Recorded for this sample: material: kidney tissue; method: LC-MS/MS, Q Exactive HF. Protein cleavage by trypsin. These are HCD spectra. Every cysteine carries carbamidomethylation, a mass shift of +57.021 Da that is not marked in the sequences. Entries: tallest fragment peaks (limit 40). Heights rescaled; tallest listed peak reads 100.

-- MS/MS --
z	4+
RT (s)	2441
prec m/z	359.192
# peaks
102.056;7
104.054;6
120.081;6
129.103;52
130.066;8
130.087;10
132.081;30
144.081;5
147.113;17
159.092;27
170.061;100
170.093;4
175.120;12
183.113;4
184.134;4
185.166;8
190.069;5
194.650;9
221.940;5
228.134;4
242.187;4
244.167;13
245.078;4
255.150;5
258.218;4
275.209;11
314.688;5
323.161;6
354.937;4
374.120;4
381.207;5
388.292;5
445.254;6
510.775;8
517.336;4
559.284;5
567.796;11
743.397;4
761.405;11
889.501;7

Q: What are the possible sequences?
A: WLNMKDEELKK, probability 99%

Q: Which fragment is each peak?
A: 147.113 (y1 +K); 275.209 (y2 +K); 388.292 (y3 +L); 194.650 (y3++); 517.336 (y4 +E); 761.405 (y6 +DE); 381.207 (y6++); 889.501 (y7 +K); 445.254 (y7++); 510.775 (y8++ +M); 567.796 (y9++ +N); 129.103 (y1-H2O); 130.087 (y1-NH3); 314.688 (y5-H2O++); 743.397 (y6-H2O); 559.284 (y9-NH3++); 354.937 (parent-NH3++++); 374.120 (DEE internal); 102.056 (imm E); 104.054 (imm M); 159.092 (imm W)

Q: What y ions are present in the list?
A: y1, y2, y3, y4, y6, y7, y8 and y9.

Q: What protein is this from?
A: Utrophin (UTRN, P46939), residues 2574 to 2584.

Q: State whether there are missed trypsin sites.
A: The number of missed sites is 2: after K5 and K10.

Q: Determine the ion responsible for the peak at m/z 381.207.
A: What appears at m/z 381.207 is y6++, namely the last 6 residues (DEELKK), charge 2+.